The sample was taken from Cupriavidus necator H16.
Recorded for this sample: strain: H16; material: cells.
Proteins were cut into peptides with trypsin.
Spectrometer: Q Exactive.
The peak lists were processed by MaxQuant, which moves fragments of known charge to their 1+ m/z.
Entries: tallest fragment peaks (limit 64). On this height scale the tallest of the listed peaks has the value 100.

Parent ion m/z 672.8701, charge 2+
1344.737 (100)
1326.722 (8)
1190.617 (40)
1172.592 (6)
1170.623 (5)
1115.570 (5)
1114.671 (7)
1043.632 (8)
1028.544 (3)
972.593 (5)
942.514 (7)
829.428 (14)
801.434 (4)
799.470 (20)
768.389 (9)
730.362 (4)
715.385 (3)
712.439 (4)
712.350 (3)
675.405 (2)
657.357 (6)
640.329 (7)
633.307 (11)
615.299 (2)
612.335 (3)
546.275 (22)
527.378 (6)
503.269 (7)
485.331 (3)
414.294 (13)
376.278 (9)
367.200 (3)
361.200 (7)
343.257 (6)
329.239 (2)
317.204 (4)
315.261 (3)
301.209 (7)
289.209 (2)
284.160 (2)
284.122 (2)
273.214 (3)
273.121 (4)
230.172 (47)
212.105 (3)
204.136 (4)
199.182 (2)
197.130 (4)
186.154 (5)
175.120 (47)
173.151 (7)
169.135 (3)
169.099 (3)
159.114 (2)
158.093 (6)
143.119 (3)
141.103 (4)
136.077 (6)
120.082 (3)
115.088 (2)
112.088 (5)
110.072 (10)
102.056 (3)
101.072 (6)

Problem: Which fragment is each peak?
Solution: 175.120 = y_1; 712.439 = y_6; 799.470 = y_7; 1028.544 = y_9; 317.204 = b_1; 546.275 = b_3; 633.307 = b_4; 730.362 = b_5; 829.428 = b_6; 942.514 = b_7; 1170.623 = b_9; 158.093 = y_1-17; 273.121 = y_2-17; 615.299 = b_4-18; 712.350 = b_5-18; 289.209 = a_1; 801.434 = a_6; 1344.737 = prec; 284.160 = internal-SPV; 112.088 = imm(R-17); 230.172 = tag ion

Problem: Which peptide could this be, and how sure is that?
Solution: (tmt)-SNDSPVLLDR
ID confidence: secure

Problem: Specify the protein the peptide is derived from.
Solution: Carbamoyl phosphate synthase large chain (carB2, Q0K8Y0), residues 749 to 758.

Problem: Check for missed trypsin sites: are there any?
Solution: No.

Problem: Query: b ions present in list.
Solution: b1, b3, b4, b5, b6, b7 and b9.

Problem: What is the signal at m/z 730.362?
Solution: Peak at m/z 730.362, assigned b_5: the first 5 residues (SNDSP), charge 1+.